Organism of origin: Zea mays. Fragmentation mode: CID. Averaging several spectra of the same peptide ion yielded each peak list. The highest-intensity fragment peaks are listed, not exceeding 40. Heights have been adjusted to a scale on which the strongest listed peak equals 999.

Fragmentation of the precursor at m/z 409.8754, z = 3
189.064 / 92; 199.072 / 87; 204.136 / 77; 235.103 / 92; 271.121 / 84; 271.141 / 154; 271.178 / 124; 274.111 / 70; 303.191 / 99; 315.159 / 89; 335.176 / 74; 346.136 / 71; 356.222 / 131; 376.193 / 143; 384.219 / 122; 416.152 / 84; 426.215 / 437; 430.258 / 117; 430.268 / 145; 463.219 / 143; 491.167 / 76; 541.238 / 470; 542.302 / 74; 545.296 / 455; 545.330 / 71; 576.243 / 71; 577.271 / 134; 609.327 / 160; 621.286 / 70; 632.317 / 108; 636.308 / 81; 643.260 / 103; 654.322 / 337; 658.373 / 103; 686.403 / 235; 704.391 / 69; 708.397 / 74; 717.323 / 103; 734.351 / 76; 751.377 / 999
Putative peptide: FESIPLDHNR (confidence 90%)
Modified residues: none
Elemental formula: C54H82N16O17
Calculated monoisotopic mass: 1226.6044 Da
Intensity explained: 47%
Backbone bonds with an ion: 4 of 9
Order not shown by the fragments: F1-I4, H8-R10
Matched peaks: y3 426.22, y4 541.24, y4^2 271.12, y5 654.32, y6 751.38, y6^2 376.19, y5-H2O 636.31, y6-NH3 734.35, b3-H2O 346.14, int. PLDH 463.22, int. PLDHN 577.27